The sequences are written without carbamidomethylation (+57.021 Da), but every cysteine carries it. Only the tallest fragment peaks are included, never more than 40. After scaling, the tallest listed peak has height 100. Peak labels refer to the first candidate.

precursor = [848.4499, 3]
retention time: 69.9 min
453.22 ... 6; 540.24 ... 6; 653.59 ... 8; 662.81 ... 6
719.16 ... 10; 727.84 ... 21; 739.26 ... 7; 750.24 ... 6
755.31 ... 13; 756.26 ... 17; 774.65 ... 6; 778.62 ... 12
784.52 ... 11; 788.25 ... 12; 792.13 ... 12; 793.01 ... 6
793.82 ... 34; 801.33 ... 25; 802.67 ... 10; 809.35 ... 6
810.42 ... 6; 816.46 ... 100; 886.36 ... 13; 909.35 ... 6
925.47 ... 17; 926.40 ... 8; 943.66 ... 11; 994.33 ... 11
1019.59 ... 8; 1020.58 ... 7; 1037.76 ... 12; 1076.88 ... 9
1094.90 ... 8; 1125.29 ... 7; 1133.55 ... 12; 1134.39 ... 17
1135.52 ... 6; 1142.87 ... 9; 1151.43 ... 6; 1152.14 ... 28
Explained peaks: 816.46 -> a8; 793.82 -> b23-18(3+) or b23-17(3+); 801.33 -> y15(2+); 1134.39 -> y11; 925.47 -> b9-18; 755.31 -> b7-18; 886.36 -> y17(2+); 1037.76 -> y20(2+); 792.13 -> y15-18(2+); 994.33 -> y19(2+); 943.66 -> y18(2+) or b9; 1019.59 -> y10; 1094.90 -> y21(2+); 453.22 -> b4-17; 1135.52 -> y11+i; 540.24 -> b5-17
Best candidate: QLNNSTDAVPKKLDASKASSLNLE
Confidence in the match: 90%
Error: +1.6 ppm | Cleavages seen: 7 of 23 | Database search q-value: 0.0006 | Protein match: Transaldolase (tal1, O42700) | Species: Schizosaccharomyces pombe | Order not shown by the fragments: Q1-N3, T6-D7, A8-V9, P10-L13, A15-E24

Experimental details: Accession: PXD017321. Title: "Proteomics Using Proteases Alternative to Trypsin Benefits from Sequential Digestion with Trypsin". Origin (species): Schizosaccharomyces pombe OY26. Recorded for this sample: strain: oy26; material: whole cell lysate; extract: in-gel digest with GluC. Proteins were subjected to digestion with Glu-C. Which instrument and fragmentation? LTQ Orbitrap Elite and CID. The fragment scans are low resolution (about ±0.5 m/z).